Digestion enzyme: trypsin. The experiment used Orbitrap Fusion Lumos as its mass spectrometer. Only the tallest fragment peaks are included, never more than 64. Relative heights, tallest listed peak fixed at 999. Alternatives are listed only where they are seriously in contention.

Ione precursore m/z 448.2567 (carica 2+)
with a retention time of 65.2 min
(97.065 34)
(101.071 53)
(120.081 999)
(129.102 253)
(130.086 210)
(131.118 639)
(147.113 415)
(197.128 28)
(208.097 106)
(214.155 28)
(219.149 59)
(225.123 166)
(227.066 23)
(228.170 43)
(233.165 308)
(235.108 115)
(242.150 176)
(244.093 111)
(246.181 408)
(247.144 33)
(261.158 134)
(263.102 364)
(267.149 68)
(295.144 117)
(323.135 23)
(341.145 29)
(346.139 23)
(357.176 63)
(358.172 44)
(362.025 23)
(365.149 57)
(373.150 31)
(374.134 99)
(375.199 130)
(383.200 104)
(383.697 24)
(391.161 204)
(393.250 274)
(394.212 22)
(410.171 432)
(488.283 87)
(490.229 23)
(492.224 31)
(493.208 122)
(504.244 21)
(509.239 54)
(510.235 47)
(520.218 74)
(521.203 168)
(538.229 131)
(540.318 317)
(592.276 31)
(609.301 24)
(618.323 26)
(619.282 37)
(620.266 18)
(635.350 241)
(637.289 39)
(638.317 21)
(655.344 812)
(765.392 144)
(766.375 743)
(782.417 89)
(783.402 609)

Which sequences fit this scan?
LFFLNNK, 95%

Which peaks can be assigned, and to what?
147.11 y1 | 375.20 y3 | 488.28 y4 | 782.42 y6 | 261.16 b2 | 635.35 b5 | 129.10 y1-H2O | 130.09 y1-NH3 | 358.17 y3-NH3 | 765.39 y6-NH3 | 383.20 y6-NH3²⁺ | 618.32 b5-NH3 | 233.17 a2 | 120.08 immonium F

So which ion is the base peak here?
m/z 120.081, ion immonium F, the immonium ion of phenylalanine.